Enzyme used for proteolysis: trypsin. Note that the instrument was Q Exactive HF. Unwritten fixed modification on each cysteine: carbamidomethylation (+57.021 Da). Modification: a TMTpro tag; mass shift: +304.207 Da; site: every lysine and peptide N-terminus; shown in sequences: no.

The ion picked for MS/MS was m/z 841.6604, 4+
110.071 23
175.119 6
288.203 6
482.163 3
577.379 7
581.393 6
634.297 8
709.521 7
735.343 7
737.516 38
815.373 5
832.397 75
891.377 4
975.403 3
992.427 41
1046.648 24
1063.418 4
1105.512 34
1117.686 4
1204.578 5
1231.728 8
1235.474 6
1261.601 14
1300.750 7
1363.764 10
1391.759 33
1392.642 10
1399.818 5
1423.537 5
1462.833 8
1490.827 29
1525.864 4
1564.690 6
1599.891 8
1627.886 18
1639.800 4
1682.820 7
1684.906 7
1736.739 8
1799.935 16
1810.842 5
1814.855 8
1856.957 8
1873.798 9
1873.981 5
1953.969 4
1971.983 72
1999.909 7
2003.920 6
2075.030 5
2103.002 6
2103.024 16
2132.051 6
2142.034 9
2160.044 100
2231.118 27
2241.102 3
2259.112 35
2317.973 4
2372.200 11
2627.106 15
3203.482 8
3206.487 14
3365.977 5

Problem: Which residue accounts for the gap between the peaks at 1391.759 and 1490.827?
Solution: gap=99.068; residue=valine (V); residue mass=99.068

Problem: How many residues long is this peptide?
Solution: It has 26 residues.

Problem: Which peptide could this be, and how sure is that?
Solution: KPPDAGGCVHGDGDMGVLCPTGCELR
ID confidence: 99%

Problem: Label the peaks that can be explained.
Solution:
imm(H)	110.071
y(1)	175.119
y(2)	288.203
y(5)	634.297
a(1)	709.521
y(6)	735.343
b(1)	737.516
y(7)-NH3	815.373
y(7)	832.397
y(8)-NH3	975.403
y(8)	992.427
b(4)	1046.648
y(9)	1105.512
b(5)	1117.686
y(10)	1204.578
b(7)	1231.728
y(11)	1261.601
a(8)	1363.764
b(8)	1391.759
y(12)	1392.642
a(9)	1462.833
b(9)	1490.827
y(14)	1564.690
a(10)	1599.891
b(10)	1627.886
b(11)	1684.906
y(16)	1736.739
b(12)	1799.935
b(13)	1856.957
y(17)	1873.798
b(14)-H2O	1953.969
b(14)	1971.983
a(15)	2075.030
b(15)	2103.024
a(16)	2132.051
b(16)-H2O	2142.034
b(16)	2160.044
a(17)	2231.118
b(17)-H2O	2241.102
b(17)	2259.112
y(22)	2317.973
b(18)	2372.200
y(25)	2627.106

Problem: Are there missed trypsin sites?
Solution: No, none.